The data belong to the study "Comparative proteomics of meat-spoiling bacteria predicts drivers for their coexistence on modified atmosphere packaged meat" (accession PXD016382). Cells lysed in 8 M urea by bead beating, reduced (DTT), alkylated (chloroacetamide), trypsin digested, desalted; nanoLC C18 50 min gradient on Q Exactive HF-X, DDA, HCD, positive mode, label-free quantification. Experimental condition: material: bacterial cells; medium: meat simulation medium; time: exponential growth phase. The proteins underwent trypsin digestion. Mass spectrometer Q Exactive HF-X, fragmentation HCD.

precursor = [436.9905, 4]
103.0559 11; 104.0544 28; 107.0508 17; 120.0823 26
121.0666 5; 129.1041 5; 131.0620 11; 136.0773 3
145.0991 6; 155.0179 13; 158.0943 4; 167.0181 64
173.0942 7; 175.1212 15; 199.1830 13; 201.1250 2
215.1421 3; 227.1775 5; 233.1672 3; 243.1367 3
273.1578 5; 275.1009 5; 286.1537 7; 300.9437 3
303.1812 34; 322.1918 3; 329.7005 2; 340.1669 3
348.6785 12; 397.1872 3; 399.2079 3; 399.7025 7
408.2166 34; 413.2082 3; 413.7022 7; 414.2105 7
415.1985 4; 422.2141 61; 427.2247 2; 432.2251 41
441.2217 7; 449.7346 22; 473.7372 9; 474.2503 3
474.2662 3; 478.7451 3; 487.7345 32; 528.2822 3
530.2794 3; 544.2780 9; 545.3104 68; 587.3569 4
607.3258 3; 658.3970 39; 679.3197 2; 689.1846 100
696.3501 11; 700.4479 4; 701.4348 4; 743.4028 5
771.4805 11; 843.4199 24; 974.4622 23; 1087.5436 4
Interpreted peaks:
* 104.0544 = immonium M
* 120.0823 = immonium F
* 158.0943 = y(1)-NH3
* 175.1212 = y(1)
* 199.1830 = internal-IL-CO
* 215.1421 = internal-LE-CO
* 227.1775 = internal-IL
* 243.1367 = internal-LE
* 273.1578 = y(4) 2+
* 286.1537 = y(2)-NH3
* 303.1812 = y(2)
* 329.7005 = y(5) 2+
* 340.1669 = b(7)-NH3 2+
* 348.6785 = b(7) 2+
* 397.1872 = internal-THGT
* 413.2082 = b(8)-H2O 2+
* 413.7022 = b(8)-NH3 2+
* 414.2105 = y(3)-H2O
* 415.1985 = y(3)-NH3
* 422.2141 = b(8) 2+
* 432.2251 = y(3)
* 487.7345 = b(9) 2+
* 528.2822 = y(4)-NH3
* 544.2780 = b(10) 2+
* 545.3104 = y(4)
* 658.3970 = y(5)
* 679.3197 = b(7)-NH3
* 696.3501 = b(7)
* 771.4805 = y(6)
* 843.4199 = b(8)
* 974.4622 = b(9)
* 1087.5436 = b(10)
Proposed sequence: KGTHGTNFMILLEQR [0.99]
PTMs: none
Elemental formula: C76H125N23O22S
Precursor mass error: +13.7 ppm
Share of listed intensity explained: 58%
Bond coverage: 8 of 14
From protein: Small ribosomal subunit protein uS4 (rpsD, A0AB35G0T1)
Protein positions: 80-94
Species: Leuconostoc gelidum
Precursor neutral mass: 1743.933 Da
Order not shown by the fragments: K1-N7